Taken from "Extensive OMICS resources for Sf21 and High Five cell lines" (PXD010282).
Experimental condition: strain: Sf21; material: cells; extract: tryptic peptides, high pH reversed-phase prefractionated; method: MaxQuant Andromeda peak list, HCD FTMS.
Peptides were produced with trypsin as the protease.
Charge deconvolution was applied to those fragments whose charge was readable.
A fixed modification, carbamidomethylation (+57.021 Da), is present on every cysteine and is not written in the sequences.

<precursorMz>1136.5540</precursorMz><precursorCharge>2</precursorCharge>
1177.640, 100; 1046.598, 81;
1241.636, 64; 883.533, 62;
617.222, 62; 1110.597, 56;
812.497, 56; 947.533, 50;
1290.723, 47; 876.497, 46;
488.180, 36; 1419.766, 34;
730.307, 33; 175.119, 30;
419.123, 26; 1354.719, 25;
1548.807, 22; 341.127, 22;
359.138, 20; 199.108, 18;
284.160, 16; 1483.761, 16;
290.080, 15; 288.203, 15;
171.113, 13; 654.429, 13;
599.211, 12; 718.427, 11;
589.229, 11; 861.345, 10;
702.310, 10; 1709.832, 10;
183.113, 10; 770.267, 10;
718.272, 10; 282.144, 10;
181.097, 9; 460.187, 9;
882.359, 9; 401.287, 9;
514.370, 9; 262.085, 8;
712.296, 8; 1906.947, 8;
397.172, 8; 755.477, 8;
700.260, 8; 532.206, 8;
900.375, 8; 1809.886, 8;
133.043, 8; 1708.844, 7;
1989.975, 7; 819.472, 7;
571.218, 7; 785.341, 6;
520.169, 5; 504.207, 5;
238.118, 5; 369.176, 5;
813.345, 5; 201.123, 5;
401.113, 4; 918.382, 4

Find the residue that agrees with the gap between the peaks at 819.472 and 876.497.
Gap of 57.025 observed, consistent with residue mass 57.021 for glycine (G).

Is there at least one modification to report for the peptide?
Yes, the following: oxidation on M16.

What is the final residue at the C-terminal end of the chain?
Arginine, R.

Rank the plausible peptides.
{"ISTPTCEEIMYAGTGM(ox)LLLR": "almost certain"}

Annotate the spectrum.
imm. C(cam) at 133.043, y1 at 175.119, b2-H2O at 183.113, b2 at 201.123, b3-H2O at 284.160, y2 at 288.203, int. PTC-H2O at 341.127, int. PTC at 359.138, int. CEE-H2O at 401.113, y3 at 401.287, int. CEE at 419.123, int. TPTC at 460.187, int. PTCE at 488.180, y4 at 514.370, int. TCEE at 520.169, int. CEEI at 532.206, int. PTCEE at 617.222, y6-CH4SO at 654.429, y6 at 718.427, int. PTCEEI at 730.307, y7-CH4SO at 755.477, y8-CH4SO at 812.497, y7 at 819.472, y8 at 876.497, y9-CH4SO at 883.533, b8-H2O at 900.375, b8 at 918.382, y9 at 947.533, y10-CH4SO at 1046.598, y10 at 1110.597, y11-CH4SO at 1177.640, y11 at 1241.636, y12-CH4SO at 1290.723, y12 at 1354.719, y13-CH4SO at 1419.766, y13 at 1483.761, y14-CH4SO at 1548.807, y15-CH4SO at 1708.844, y16-CH4SO at 1809.886, y17-CH4SO at 1906.947

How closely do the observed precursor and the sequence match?
The theoretical value, m/z 1136.5547, yields a relative error of -0.6 ppm.

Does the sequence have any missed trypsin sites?
No missed cleavages.

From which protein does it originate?
Coatomer subunit alpha (LOC118270806, A0A9R0DV21, Spodoptera frugiperda), residues 454 to 473 (shared; other genes: 2).

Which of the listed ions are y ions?
y1, y2, y3, y4, y6, y7, y8, y9, y10, y11, y12 and y13.